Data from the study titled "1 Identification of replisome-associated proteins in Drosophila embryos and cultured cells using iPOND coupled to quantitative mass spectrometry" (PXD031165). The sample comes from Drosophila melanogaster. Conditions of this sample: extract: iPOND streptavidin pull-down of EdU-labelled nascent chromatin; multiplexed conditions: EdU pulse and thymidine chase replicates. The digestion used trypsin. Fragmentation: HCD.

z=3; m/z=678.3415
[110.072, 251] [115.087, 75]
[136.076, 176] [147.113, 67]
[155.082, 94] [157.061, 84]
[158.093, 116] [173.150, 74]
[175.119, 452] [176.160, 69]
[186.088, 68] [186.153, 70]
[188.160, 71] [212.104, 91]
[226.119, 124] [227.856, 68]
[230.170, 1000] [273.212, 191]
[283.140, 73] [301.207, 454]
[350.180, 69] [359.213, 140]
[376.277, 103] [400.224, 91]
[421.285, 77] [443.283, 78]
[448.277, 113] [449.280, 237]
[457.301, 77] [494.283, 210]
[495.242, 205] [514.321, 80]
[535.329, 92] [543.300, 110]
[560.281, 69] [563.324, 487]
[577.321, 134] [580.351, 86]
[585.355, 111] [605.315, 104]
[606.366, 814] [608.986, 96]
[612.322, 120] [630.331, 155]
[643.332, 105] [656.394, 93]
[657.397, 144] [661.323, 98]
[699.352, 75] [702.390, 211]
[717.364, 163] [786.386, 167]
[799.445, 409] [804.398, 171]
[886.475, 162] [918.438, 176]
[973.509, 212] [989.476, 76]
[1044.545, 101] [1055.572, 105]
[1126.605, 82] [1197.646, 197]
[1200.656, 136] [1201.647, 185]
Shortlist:
1. [TMT6plex]-EPSSSSNAASSPGAASLQR (0.99)
Modifications: a TMT 6/10/11-plex tag on the N-terminus
Calculated monoisotopic mass: 2032.0024 Da
Matched intensity: 40%
Bond coverage: 12 of 18
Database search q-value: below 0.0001
Observed mass: 2032.003 Da
Stretches of unproven order: P2-S3, G13-Q18
Interpreted peaks:
y1-17	158.093
y1	175.119
PGA internal	226.119
intact tag	230.170
b1	359.213
y8^2	400.224
b3	543.300
b4-18	612.322
b4	630.331
b5-18	699.352
y7	702.390
b5	717.364
b6-18	786.386
y8	799.445
b6	804.398
y9	886.475
b7	918.438
y10	973.509
b8	989.476
y11	1044.545